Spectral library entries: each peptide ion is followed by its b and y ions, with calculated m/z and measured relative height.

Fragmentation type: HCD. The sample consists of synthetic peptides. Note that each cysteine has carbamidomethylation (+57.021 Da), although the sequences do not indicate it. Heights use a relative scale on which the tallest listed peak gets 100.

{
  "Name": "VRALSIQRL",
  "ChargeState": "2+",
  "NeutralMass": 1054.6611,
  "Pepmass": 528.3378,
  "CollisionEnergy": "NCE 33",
  "Mz": [256.177,288.203,327.214,416.262,440.298,462.791,478.804,527.330,529.346,616.378,640.414,729.462,768.473,800.499],
  "rel": [20.0,6.0,6.0,9.0,14.0,45.0,12.0,26.0,9.0,43.0,48.0,24.0,36.0,100.0],
  "assignment": ["b2","y2","b3","y3","b4","b8^2","y8^2","b5","y4","y5","b6","y6","b7","y7"]
}

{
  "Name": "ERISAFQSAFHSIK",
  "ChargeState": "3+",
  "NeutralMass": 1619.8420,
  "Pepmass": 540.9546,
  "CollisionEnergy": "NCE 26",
  "Mz": [147.113,242.648,260.197,279.156,316.182,347.229,351.700,352.690,395.216,416.719,459.246,460.235,484.288,486.267,532.780,557.304,631.356,637.817,668.356,681.333,702.393,704.373,737.875,789.425,832.431,917.484,919.463,990.500,1137.569],
  "rel": [12.0,1.0,3.0,1.0,7.0,11.0,6.0,13.0,18.0,14.0,7.0,10.0,14.0,5.0,8.0,83.0,40.0,7.0,1.0,12.0,30.0,81.0,6.0,100.0,17.0,17.0,8.0,6.0,3.0],
  "assignment": ["y1","y4^2","y2","b5^2","y5^2","y3","y6^2","b6^2","y7^2","b7^2","y8^2","b8^2","y4","b4","y9^2","b5","y5","b11^2","y12^2","b12^2","y6","b6","b13^2","y7","b7","y8","b8","b9","b10"]
}

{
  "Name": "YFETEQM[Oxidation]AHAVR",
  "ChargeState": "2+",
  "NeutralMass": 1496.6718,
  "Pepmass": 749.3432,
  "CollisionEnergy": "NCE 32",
  "Mz": [175.119,274.187,311.139,345.224,414.711,440.182,479.232,482.283,529.756,541.229,553.320,594.277,667.812,670.272,700.356,798.330,828.414,957.457,1016.403,1058.505,1153.462,1187.547,1224.499,1323.567],
  "rel": [43.0,31.0,100.0,59.0,4.0,26.0,9.0,51.0,35.0,12.0,44.0,27.0,25.0,6.0,32.0,3.0,53.0,41.0,3.0,64.0,7.0,67.0,4.0,4.0],
  "assignment": ["y1","y2","b2","y3","y7^2","b3","y8^2","y4","y9^2","b4","y5","y10^2","y11^2","b5","y6","b6","y7","y8","b8","y9","b9","y10","b10","b11"]
}

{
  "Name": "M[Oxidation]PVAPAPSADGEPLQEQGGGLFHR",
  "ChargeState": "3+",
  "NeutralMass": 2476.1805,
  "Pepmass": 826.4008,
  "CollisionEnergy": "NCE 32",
  "Mz": [175.119,245.095,312.178,344.164,415.201,459.246,564.781,572.330,583.291,629.352,669.849,686.373,743.395,762.881,767.376,820.395,838.413,871.453,947.956,983.474,1000.496,1010.461,1032.001,1067.519,1128.554,1139.504,1241.639,1338.691,1524.755],
  "rel": [49.0,41.0,24.0,54.0,52.0,17.0,6.0,6.0,35.0,8.0,58.0,17.0,83.0,8.0,9.0,8.0,8.0,66.0,49.0,18.0,70.0,10.0,40.0,9.0,60.0,41.0,15.0,100.0,17.0],
  "assignment": ["y1","b2","y2","b3","b4","y3","y10^2","y4","b6","y5","y12^2","y6","y7","y14^2","b8","y15^2","b9","y8","y18^2","y19^2","y9","b11","y20^2","y21^2","y10","b12","y11","y12","y14"]
}

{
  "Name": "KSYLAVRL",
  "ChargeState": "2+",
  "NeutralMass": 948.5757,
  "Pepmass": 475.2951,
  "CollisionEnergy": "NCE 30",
  "Mz": [132.102,216.134,288.203,379.198,387.271,409.748,458.309,492.282,563.319,571.393,734.456,821.488],
  "rel": [4.0,16.0,5.3,4.0,9.3,9.3,44.0,4.0,1.3,30.7,49.3,100.0],
  "assignment": ["y1","b2","y2","b3","y3","b7^2","y4","b4","b5","y5","y6","y7"]
}

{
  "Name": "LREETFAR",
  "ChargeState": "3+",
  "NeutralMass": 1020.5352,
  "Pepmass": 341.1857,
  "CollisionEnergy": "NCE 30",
  "Mz": [175.119,197.116,246.156,270.192,393.224,399.235,454.733,494.272,528.278,629.325],
  "rel": [82.0,5.0,100.0,25.0,88.0,16.0,22.0,20.0,37.0,11.0],
  "assignment": ["y1","y3^2","y2","b2","y3","b3","y7^2","y4","b4","b5"]
}

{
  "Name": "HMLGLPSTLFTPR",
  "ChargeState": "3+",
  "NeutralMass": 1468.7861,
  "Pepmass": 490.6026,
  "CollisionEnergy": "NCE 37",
  "Mz": [175.119,269.107,272.172,373.219,382.191,439.212,520.288,552.296,633.372,734.420,821.452],
  "rel": [24.0,49.0,24.0,35.0,12.0,48.0,100.0,95.0,39.0,24.0,23.0],
  "assignment": ["y1","b2","y2","y3","b3","b4","y4","b5","y5","y6","y7"]
}

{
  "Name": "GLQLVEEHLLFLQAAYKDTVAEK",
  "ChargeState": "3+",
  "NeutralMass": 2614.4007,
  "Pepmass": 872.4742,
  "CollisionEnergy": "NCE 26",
  "Mz": [147.113,171.113,299.171,347.193,412.255,511.324,640.366,855.477,924.007,953.494,988.528,1019.552,1024.531,1053.049,1095.568,1102.583,1132.636,1159.126,1223.155,1223.627,1279.704],
  "rel": [16.7,8.3,66.7,8.3,41.7,16.7,16.7,16.7,16.7,25.0,16.7,8.3,16.7,100.0,25.0,83.3,16.7,58.3,16.7,25.0,16.7],
  "assignment": ["y1","b2","b3","y3","b4","b5","b6","y15^2","y16^2","y8","y17^2","b9","y9","y18^2","y10","y19^2","b10","y20^2","y21^2","y11","b11"]
}

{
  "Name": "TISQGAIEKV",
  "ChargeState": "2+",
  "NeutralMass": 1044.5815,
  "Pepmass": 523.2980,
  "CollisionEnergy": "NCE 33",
  "Mz": [118.086,215.139,246.181,302.171,375.224,488.308,558.288,559.345,616.366,744.425,831.457,944.541],
  "rel": [3.0,27.0,13.0,5.0,11.0,6.0,3.0,2.0,21.0,5.0,100.0,2.0],
  "assignment": ["y1","b2","y2","b3","y3","y4","b6","y5","y6","y7","y8","y9"]
}

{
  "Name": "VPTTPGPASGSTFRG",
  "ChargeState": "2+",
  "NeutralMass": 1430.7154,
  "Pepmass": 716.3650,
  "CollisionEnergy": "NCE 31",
  "Mz": [197.128,298.176,399.224,440.220,468.730,517.257,553.298,567.781,624.310,666.831,711.342,782.379,879.432,936.453,1033.506,1134.554,1235.601,1332.654],
  "rel": [10.0,6.0,11.0,12.0,3.0,38.0,1.0,14.0,5.0,18.0,8.0,3.0,12.0,15.0,100.0,10.0,16.0,2.0],
  "assignment": ["b2","b3","b4","y9^2","y10^2","y11^2","b6","y12^2","y6","y14^2","y7","y8","y9","y10","y11","y12","y13","y14"]
}

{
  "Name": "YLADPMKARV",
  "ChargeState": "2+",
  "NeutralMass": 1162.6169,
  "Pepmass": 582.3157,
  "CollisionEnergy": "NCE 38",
  "Mz": [274.187,277.155,345.224,348.192,351.210,408.723,444.242,463.219,473.319,500.784,604.360,701.413,816.440,887.477,1000.561],
  "rel": [2.0,19.0,4.0,2.0,22.0,3.0,3.0,3.0,10.0,2.0,7.0,100.0,8.0,23.0,4.0],
  "assignment": ["y2","b2","y3","b3","y6^2","y7^2","y8^2","b4","y4","y9^2","y5","y6","y7","y8","y9"]
}

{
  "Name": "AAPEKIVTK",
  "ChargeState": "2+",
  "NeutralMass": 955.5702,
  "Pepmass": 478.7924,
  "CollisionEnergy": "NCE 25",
  "Mz": [143.081,147.113,248.160,407.755,443.274,588.408,717.451,814.503],
  "rel": [7.0,2.0,1.0,100.0,5.0,2.0,2.0,13.0],
  "assignment": ["b2","y1","y2","y7^2","y8^2","y5","y6","y7"]
}